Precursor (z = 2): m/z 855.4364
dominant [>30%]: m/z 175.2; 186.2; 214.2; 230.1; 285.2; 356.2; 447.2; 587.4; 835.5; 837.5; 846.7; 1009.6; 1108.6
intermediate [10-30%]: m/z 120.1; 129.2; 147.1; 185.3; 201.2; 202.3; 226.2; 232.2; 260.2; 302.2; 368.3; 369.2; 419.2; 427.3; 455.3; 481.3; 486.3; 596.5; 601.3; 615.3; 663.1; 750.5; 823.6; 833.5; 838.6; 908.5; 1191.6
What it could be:
1) NVAAVM(ox)VTASYPPFAR (confidence 0.99)
PTMs: oxidation on M6; Calculated monoisotopic mass: 1708.8607 Da; Mass error: -1.4 ppm; Matched intensity: 48%; Cleavages seen: 11 of 15; Neutral mass: 1708.858 Da
Assigned peaks: [(120.1, "immonium F"), (175.2, "y1"), (186.2, "a2"), (214.2, "b2"), (285.2, "b3"), (356.2, "b4"), (427.3, "a5"), (455.3, "b5"), (587.4, "y5"), (750.5, "y6"), (837.5, "y7"), (838.6, "y7 iso1"), (846.7, "parent-H2O++"), (908.5, "y8"), (1009.6, "y9"), (1108.6, "y10")]

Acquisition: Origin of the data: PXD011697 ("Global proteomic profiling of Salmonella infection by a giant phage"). The sample was obtained from Salmonella phage SPN3US. Sample conditions: material: cells; medium: M9CA medium with glucose. The protease here was trypsin. Acquisition instrument: Orbitrap Fusion Lumos. Fragment masses are of low resolution, good to about 0.5 m/z.